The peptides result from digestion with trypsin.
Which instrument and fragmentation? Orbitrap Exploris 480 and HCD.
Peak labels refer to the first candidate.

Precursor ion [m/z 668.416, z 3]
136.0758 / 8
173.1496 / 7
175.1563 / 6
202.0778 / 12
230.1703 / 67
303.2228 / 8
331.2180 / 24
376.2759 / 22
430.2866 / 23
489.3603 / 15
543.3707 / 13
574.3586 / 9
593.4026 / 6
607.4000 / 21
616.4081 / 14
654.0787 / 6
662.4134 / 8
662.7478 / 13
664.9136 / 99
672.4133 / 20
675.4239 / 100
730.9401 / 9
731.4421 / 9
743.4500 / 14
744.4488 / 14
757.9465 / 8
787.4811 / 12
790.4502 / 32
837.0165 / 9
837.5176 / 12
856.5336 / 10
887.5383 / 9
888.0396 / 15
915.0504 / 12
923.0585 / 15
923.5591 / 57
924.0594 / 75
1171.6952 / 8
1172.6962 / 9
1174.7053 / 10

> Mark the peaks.
230.17 → tag ion
303.22 → a1
331.22 → b1
376.28 → y1
430.29 → b2
489.36 → y2
543.37 → b3
574.36 → y6(2+)
607.40 → b7(2+)
662.41 → p-H2O(3+)
662.75 → p-NH3(3+)
664.91 → b8(2+)
672.41 → b4
675.42 → y4
730.94 → y9(2+)
731.44 → y9(2+) isotope
743.45 → b5
757.95 → b10(2+)
787.48 → y10(2+)
790.45 → y5
837.02 → y11(2+)
837.52 → y11(2+) isotope
856.53 → b6

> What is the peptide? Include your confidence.
  (tmt)-TVIEALK(tmt)N(deam)GELK(tmt) - very high, 99%

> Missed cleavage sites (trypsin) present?
The enzyme failed to cut after K7, giving a count of 1.

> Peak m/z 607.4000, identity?
m/z 607.4000 represents b7(2+), namely the first 7 residues (TVIEALK), charge 2+.

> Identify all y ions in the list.
y1, y2, y4, y5, y6, y9, y10 and y11.